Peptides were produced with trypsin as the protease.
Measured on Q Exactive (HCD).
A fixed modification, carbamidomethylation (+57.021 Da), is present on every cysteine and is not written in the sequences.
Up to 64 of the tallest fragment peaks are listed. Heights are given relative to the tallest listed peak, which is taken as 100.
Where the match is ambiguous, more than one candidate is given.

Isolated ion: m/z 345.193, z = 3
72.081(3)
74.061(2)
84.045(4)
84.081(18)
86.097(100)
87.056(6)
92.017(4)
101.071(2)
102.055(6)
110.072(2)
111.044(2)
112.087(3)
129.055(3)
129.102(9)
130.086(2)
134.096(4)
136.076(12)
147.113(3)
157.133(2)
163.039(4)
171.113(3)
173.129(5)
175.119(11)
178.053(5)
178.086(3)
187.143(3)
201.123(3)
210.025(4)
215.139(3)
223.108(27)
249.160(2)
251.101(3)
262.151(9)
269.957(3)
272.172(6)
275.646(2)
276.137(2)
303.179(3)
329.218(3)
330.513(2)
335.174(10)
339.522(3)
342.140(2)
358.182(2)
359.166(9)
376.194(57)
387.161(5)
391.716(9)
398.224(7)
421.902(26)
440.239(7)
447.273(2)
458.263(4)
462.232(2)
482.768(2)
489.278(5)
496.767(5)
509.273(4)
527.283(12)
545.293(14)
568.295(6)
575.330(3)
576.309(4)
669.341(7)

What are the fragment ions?
84.045 (immonium E-H2O), 84.081 (immonium K-NH3), 86.097 (immonium L/I), 87.056 (immonium N), 102.055 (immonium E), 112.087 (immonium R-NH3), 173.129 (SL-CO internal), 175.119 (y1), 201.123 (SL internal), 262.151 (y2), 329.218 (b3), 358.182 (y3-H2O), 359.166 (y3-NH3), 376.194 (y3), 458.263 (b4), 489.278 (y4), 527.283 (b5-H2O), 545.293 (b5), 576.309 (y5)

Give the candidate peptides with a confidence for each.
KSLESINSR
Probability: 0.99
Alternatives: none

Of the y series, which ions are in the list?
y1, y2, y3, y4 and y5.